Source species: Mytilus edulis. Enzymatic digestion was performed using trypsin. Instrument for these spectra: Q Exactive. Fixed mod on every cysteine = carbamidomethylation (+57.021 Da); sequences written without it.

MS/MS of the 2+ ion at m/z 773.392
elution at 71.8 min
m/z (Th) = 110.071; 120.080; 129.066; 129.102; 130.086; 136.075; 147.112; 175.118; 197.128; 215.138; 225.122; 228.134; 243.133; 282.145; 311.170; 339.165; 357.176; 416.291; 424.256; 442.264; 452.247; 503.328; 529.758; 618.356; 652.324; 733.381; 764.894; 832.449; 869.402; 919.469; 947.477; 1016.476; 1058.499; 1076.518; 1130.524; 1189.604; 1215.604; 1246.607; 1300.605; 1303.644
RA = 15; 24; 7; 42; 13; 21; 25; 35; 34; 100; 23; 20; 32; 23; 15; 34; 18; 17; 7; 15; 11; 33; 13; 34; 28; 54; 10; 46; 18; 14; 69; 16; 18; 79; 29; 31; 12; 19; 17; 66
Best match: EIGGLEDVDDTVKR, probability 0.99
Elemental formula: C64H108N18O26
Calculated monoisotopic mass: 1544.7682 Da
Bond coverage: 9 of 13
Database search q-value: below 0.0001
Protein match: Small ribosomal subunit protein uS15m (MEDL_26192, A0A8S3S193)
Taxon: Mytilus edulis
Neutral mass: 1544.769 Da
Matched peaks: y1 (175.12) | a2 (215.14) | b2-H2O (225.12) | int IGG (228.13) | b2 (243.13) | b3-H2O (282.15) | b4-H2O (339.17) | b4 (357.18) | b5-H2O (452.25) | y4 (503.33) | y9-H2O²⁺ (529.76) | y5 (618.36) | y12²⁺ (652.32) | y6 (733.38) | y7 (832.45) | y8 (947.48) | y9-H2O (1058.50) | y9 (1076.52) | y10 (1189.60) | y12 (1303.64)